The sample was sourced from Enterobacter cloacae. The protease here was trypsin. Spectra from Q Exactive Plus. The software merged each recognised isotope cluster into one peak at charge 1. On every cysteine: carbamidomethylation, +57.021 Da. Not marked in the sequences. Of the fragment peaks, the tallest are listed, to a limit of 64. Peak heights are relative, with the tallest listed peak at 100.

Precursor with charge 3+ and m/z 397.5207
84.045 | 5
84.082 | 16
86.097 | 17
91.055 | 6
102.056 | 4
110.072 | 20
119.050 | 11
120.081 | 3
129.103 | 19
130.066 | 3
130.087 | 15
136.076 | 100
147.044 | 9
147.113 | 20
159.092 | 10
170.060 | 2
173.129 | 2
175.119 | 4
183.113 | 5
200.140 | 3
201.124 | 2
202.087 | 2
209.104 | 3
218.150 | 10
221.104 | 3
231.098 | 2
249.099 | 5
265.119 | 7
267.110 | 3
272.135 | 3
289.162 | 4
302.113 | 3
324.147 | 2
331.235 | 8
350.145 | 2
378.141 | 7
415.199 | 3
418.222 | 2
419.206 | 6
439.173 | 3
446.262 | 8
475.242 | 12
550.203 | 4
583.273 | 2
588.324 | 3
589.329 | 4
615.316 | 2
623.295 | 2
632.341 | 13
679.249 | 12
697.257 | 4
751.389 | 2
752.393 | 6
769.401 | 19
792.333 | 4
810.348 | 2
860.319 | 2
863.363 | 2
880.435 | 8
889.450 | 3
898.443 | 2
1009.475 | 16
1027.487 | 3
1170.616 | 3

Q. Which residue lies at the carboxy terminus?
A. Lysine, symbol K.

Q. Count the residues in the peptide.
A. Its length is 9 residues.

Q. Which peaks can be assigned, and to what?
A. immonium E-H2O 84.045; immonium K-NH3 84.082; immonium L/I 86.097; immonium E 102.056; immonium H 110.072; y1-H2O 129.103; y1-NH3 130.087; immonium Y 136.076; y1 147.113; immonium W 159.092; y2-H2O 200.140; y2-NH3 201.124; y2 218.150; int. EH-H2O 249.099; a2 265.119; int. EH 267.110; int. WD 302.113; int. HW 324.147; y3 331.235; int. WDL 415.199; int. HWD 439.173; y4 446.262; y5-NH3 615.316; y5 632.341; y6-H2O 751.389; y6 769.401; b6 860.319; y7-H2O 880.435; y7 898.443; y8-H2O 1009.475; y8 1027.487

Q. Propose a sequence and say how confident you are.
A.
1. YEEHWDLAK, 0.99